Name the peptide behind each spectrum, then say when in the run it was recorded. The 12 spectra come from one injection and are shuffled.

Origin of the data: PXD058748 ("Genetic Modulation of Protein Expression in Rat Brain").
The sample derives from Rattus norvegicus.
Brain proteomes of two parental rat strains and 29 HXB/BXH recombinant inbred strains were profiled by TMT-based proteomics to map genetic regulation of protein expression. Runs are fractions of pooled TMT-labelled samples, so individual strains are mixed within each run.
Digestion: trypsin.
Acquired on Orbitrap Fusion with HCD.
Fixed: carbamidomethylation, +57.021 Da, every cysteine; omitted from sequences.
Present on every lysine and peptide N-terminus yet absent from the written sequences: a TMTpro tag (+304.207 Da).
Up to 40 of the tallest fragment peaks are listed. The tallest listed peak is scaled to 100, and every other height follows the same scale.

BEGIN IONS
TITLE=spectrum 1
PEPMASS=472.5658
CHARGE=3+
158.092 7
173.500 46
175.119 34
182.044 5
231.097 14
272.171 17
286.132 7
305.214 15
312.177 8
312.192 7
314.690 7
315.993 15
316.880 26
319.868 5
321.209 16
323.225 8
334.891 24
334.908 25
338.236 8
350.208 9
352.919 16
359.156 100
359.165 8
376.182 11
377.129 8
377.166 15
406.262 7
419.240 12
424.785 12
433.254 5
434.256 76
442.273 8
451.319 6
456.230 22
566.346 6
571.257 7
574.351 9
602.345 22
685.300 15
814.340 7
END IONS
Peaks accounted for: 175.119 = y(1) +R, 312.177 = y(2) +H, 456.230 = y(4) +GS, 571.257 = y(5) +D, 286.132 = y(5) 2+, 685.300 = y(7) +GG, 814.340 = y(8) +E, 434.256 = b(1) +E, 602.345 = b(3) +PA, 158.092 = y(1)-NH3, 406.262 = a(1), 574.351 = a(3), 305.214 = intact tag
Likeliest peptide: EPAEGGDGSHR
Assignment confidence: 0.99
Recorded at 11.9 min

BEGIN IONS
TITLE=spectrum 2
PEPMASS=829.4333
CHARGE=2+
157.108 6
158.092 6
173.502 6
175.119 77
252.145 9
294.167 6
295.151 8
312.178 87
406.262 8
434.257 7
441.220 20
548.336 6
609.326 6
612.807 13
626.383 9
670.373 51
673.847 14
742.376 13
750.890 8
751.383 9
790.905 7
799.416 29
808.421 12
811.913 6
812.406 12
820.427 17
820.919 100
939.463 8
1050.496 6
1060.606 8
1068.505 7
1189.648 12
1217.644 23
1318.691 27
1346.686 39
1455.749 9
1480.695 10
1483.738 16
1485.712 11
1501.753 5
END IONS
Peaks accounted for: 175.119 = y(1) +R, 312.178 = y(2) +H, 441.220 = y(3) +E, 939.463 = y(7), 1068.505 = y(8) +E, 612.807 = y(9) 2+ +R, 434.257 = b(1) +E, 1217.644 = b(7), 609.326 = b(7) 2+, 1346.686 = b(8) +E, 673.847 = b(8) 2+, 1483.738 = b(9) +H, 742.376 = b(9) 2+, 157.108 = y(1)-H2O, 158.092 = y(1)-NH3, 294.167 = y(2)-H2O, 295.151 = y(2)-NH3, 1050.496 = y(8)-H2O, 406.262 = a(1), 1189.648 = a(7), 1318.691 = a(8), 1455.749 = a(9), 820.427 = precursor-H2O 2+, 820.919 = precursor-NH3 2+
Likeliest peptide: EREQQIEEHR
Assignment confidence: 0.99
Recorded at 12.3 min

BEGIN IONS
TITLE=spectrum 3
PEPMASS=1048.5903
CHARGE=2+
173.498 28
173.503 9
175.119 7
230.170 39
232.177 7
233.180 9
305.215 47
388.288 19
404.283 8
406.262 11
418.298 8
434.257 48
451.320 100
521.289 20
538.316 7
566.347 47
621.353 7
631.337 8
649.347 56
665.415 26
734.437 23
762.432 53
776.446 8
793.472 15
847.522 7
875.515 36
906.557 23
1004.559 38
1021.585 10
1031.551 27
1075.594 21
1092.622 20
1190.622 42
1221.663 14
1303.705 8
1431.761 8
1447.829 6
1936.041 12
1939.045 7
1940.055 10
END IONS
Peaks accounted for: 451.320 = y(1) +K, 566.347 = y(2) +D, 665.415 = y(3) +V, 793.472 = y(4) +Q, 906.557 = y(5) +L, 1021.585 = y(6) +D, 1092.622 = y(7) +A, 1221.663 = y(8) +E, 1447.829 = y(10) +LL, 434.257 = b(1) +E, 521.289 = b(2) +S, 649.347 = b(3) +Q, 762.432 = b(4) +L, 875.515 = b(5) +L, 1004.559 = b(6) +E, 1075.594 = b(7) +A, 1190.622 = b(8) +D, 1303.705 = b(9) +L, 1431.761 = b(10) +Q, 776.446 = y(4)-NH3, 631.337 = b(3)-H2O, 406.262 = a(1), 621.353 = a(3), 734.437 = a(4), 847.522 = a(5), 305.215 = intact tag
Likeliest peptide: ESQLLEADLQVDK
Assignment confidence: 0.99
Recorded at 76.7 min

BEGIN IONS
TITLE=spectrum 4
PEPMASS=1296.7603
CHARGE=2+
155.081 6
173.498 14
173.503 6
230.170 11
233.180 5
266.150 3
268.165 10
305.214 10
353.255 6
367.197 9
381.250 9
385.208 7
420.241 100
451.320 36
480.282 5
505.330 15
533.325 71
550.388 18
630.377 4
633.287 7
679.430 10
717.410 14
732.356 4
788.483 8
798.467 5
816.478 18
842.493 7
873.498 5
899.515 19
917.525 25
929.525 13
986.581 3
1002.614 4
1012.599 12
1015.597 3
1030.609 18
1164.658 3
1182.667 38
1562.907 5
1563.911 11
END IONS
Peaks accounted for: 451.320 = y(1) +K, 550.388 = y(2) +V, 679.430 = y(3) +E, 842.493 = y(4) +Y, 929.525 = y(5) +S, 1182.667 = y(8) +PGV, 1562.907 = y(12), 420.241 = b(1) +D, 533.325 = b(2) +I, 630.377 = b(3) +P, 717.410 = b(4) +S, 816.478 = b(5) +V, 917.525 = b(6) +T, 1030.609 = b(7) +I, 1164.658 = y(8)-H2O, 798.467 = b(5)-H2O, 899.515 = b(6)-H2O, 1012.599 = b(7)-H2O, 505.330 = a(2), 788.483 = a(5), 1002.614 = a(7), 155.081 = int. PG, 268.165 = int. IPG, 381.250 = int. IPGL, 385.208 = int. PSVT, 633.287 = int. PGVSYE, 305.214 = intact tag
Likeliest peptide: DIPSVTIPGLIPGVSYEVK
Assignment confidence: 0.99
Recorded at 96.4 min

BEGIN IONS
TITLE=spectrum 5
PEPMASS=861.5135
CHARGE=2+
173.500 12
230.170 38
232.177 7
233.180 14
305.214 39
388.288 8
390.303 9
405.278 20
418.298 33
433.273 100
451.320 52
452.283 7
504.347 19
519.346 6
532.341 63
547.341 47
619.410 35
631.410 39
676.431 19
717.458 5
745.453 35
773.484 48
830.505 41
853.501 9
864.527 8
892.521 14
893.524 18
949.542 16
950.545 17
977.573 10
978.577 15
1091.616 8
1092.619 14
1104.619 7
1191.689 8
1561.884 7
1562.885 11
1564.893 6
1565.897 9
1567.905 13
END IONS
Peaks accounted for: 451.320 = y(1) +K, 619.410 = y(3) +PA, 676.431 = y(4) +G, 773.484 = y(5) +P, 830.505 = y(6) +G, 977.573 = y(7) +F, 1091.616 = y(8) +N, 433.273 = b(1) +Q, 532.341 = b(2) +V, 631.410 = b(3) +V, 745.453 = b(4) +N, 892.521 = b(5) +F, 949.542 = b(6) +G, 405.278 = a(1), 504.347 = a(2), 717.458 = a(4), 864.527 = a(5), 305.214 = intact tag, 950.545 = b(6) isotope
Likeliest peptide: QVVNFGPGPAK
Assignment confidence: 0.99
Recorded at 53.2 min

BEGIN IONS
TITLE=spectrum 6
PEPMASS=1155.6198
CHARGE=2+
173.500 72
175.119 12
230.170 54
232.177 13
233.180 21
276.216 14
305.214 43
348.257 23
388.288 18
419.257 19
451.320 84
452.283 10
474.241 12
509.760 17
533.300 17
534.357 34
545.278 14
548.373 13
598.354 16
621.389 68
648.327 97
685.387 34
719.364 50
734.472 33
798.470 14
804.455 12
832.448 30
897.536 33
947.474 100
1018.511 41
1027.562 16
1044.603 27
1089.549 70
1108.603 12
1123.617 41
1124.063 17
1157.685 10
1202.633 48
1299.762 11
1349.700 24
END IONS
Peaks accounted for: 451.320 = y(1) +K, 598.354 = y(2) +M(+15.99), 685.387 = y(3) +S, 798.470 = y(4) +L, 1108.603 = y(6) +FY, 419.257 = b(1) +N, 533.300 = b(2) +N, 648.327 = b(3) +D, 719.364 = b(4) +A, 832.448 = b(5) +L, 947.474 = b(6) +D, 1018.511 = b(7) +A, 1089.549 = b(8) +A, 1202.633 = b(9) +L, 1349.700 = b(10) +F, 534.357 = y(2)-CH4SO, 621.389 = y(3)-CH4SO, 734.472 = y(4)-CH4SO, 897.536 = y(5)-CH4SO, 1044.603 = y(6)-CH4SO, 1157.685 = y(7)-CH4SO, 1299.762 = y(9)-CH4SO, 804.455 = a(5), 1123.617 = precursor-CH4SO 2+, 305.214 = intact tag
Likeliest peptide: NNDALDAALFYLSM(+15.99)K
Assignment confidence: 0.99
Recorded at 97.8 min

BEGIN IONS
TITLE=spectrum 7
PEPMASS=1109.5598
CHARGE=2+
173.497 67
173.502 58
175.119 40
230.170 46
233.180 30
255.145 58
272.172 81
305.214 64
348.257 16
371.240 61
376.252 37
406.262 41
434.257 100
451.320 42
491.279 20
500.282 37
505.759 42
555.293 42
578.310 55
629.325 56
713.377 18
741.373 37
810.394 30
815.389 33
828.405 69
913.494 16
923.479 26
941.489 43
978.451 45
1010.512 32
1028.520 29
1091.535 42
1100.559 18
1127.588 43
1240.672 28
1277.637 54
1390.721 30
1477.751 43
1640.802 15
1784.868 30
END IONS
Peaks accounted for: 175.119 = y(1) +R, 272.172 = y(2) +P, 371.240 = y(3) +V, 500.282 = y(4) +E, 629.325 = y(5) +E, 815.389 = y(7) +GE, 978.451 = y(8) +Y, 1091.535 = y(9) +L, 1277.637 = y(11) +SV, 1390.721 = y(12) +I, 1477.751 = y(13) +S, 1640.802 = y(14) +Y, 1784.868 = y(16) +GS, 434.257 = b(1) +E, 491.279 = b(2) +G, 578.310 = b(3) +S, 741.373 = b(4) +Y, 828.405 = b(5) +S, 941.489 = b(6) +I, 1028.520 = b(7) +S, 1127.588 = b(8) +V, 1240.672 = b(9) +L, 255.145 = y(2)-NH3, 810.394 = b(5)-H2O, 923.479 = b(6)-H2O, 1010.512 = b(7)-H2O, 406.262 = a(1), 713.377 = a(4), 913.494 = a(6), 1100.559 = precursor-H2O 2+, 305.214 = intact tag
Likeliest peptide: EGSYSISVLYGEEEVPR
Assignment confidence: 0.99
Recorded at 77.7 min

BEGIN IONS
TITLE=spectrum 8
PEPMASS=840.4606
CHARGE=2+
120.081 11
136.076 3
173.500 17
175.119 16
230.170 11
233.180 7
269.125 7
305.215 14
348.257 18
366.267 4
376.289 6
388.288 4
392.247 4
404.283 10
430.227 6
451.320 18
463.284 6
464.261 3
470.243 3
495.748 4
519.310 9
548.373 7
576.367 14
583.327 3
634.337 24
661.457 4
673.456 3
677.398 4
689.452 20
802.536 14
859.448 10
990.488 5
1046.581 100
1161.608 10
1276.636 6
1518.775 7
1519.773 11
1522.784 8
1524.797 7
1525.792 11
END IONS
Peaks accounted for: 175.119 = y(1) +R, 464.261 = y(4) +AAF, 1046.581 = y(10), 1161.608 = y(11) +D, 1276.636 = y(12) +D, 404.283 = b(1) +V, 519.310 = b(2) +D, 634.337 = b(3) +D, 859.448 = b(6) +PAG, 990.488 = b(7) +M, 376.289 = a(1), 470.243 = int. PAGML, 583.327 = int. PAGMLL, 120.081 = imm F, 305.215 = intact tag
Likeliest peptide: VDDPAGMLLAAFR
Assignment confidence: 0.99
Recorded at 97.6 min

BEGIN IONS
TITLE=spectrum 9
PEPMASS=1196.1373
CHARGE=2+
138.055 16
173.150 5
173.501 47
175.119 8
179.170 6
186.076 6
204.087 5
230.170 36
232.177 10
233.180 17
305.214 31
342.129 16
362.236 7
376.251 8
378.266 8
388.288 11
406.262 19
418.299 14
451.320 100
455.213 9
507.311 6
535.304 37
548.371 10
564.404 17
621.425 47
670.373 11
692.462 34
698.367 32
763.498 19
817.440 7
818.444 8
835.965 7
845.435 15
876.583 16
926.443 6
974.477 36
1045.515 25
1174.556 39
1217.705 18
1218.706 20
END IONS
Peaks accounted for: 451.320 = y(1) +K, 564.404 = y(2) +I, 621.425 = y(3) +G, 692.462 = y(4) +A, 763.498 = y(5) +A, 876.583 = y(6) +L, 1217.705 = y(9) +PED, 406.262 = b(1) +T, 535.304 = b(2) +E, 698.367 = b(3) +Y, 845.435 = b(4) +F, 974.477 = b(5) +E, 1045.515 = b(6) +A, 1174.556 = b(7) +E, 378.266 = a(1), 507.311 = a(2), 670.373 = a(3), 817.440 = a(4), 342.129 = int. PED, 455.213 = int. PEDL, 305.214 = intact tag, 1218.706 = y(9) isotope
Likeliest peptide: TEYFEAEPEDLAAGIK
Assignment confidence: 0.99
Recorded at 87.8 min

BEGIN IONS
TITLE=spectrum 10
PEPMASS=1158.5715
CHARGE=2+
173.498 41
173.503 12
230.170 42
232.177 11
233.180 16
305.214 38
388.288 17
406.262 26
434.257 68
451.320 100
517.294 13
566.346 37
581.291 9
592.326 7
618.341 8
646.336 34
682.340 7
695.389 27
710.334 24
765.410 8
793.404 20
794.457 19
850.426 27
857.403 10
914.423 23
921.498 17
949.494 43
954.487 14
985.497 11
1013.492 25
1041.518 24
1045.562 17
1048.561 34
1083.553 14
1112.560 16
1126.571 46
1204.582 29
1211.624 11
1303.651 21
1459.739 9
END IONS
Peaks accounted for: 451.320 = y(1) +K, 566.346 = y(2) +D, 695.389 = y(3) +E, 794.457 = y(4) +V, 954.487 = y(5) +C, 1041.518 = y(6) +S, 1204.582 = y(7) +Y, 1303.651 = y(8) +V, 1459.739 = y(10) +GV, 434.257 = b(1) +E, 581.291 = b(2) +M(+15.99), 710.334 = b(3) +E, 857.403 = b(4) +F, 914.423 = b(5) +G, 1013.492 = b(6) +V, 1112.560 = b(7) +V, 517.294 = b(2)-CH4SO, 646.336 = b(3)-CH4SO, 793.404 = b(4)-CH4SO, 850.426 = b(5)-CH4SO, 949.494 = b(6)-CH4SO, 1048.561 = b(7)-CH4SO, 1211.624 = b(8)-CH4SO, 406.262 = a(1), 682.340 = a(3), 985.497 = a(6), 1126.571 = precursor-CH4SO 2+, 305.214 = intact tag
Likeliest peptide: EM(+15.99)EFGVVYSCVEDK
Assignment confidence: 0.99
Recorded at 75.8 min

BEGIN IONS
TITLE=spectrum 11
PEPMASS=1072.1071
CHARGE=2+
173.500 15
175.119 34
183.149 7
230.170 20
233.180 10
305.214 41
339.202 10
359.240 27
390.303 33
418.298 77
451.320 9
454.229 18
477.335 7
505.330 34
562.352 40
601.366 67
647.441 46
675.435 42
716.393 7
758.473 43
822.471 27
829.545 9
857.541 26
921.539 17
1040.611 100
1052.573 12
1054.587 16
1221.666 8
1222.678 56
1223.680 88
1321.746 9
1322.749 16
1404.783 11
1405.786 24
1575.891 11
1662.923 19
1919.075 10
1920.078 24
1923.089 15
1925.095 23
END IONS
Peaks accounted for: 175.119 = y(1) +R, 359.240 = y(3) +AL, 601.366 = y(5) +LE, 716.393 = y(6) +D, 1054.587 = y(9) +PIQ, 1222.678 = y(11) +PA, 1321.746 = y(12) +V, 418.298 = b(1) +L, 505.330 = b(2) +S, 562.352 = b(3) +G, 675.435 = b(4) +I, 822.471 = b(5) +M(+15.99), 921.539 = b(6) +V, 1404.783 = y(13)-CH4SO, 758.473 = b(5)-CH4SO, 857.541 = b(6)-CH4SO, 390.303 = a(1), 477.335 = a(2), 647.441 = a(4), 339.202 = int. PIQ, 454.229 = int. PIQD, 305.214 = intact tag
Likeliest peptide: LSGIM(+15.99)VPAPIQDLEALR
Assignment confidence: 0.99
Recorded at 96.3 min

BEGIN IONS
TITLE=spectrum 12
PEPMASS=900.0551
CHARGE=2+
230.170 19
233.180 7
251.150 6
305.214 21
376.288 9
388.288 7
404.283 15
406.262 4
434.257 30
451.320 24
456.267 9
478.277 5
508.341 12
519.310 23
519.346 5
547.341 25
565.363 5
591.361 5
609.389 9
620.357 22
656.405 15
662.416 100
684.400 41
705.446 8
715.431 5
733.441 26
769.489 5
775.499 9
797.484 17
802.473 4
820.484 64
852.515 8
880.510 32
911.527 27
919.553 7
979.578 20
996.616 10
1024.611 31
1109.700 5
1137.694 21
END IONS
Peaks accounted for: 451.320 = y(1) +K, 565.363 = y(2) +N, 662.416 = y(3) +P, 775.499 = y(4) +I, 434.257 = b(1) +E, 547.341 = b(2) +L, 684.400 = b(3) +H, 797.484 = b(4) +I, 911.527 = b(5) +N, 456.267 = b(5) 2+, 1024.611 = b(6) +L, 1137.694 = b(7) +I, 406.262 = a(1), 519.346 = a(2), 656.405 = a(3), 769.489 = a(4), 996.616 = a(6), 1109.700 = a(7), 251.150 = int. LH, 478.277 = int. LHIN, 305.214 = intact tag
Likeliest peptide: ELHINLIPNK
Assignment confidence: 0.99
Recorded at 73.7 min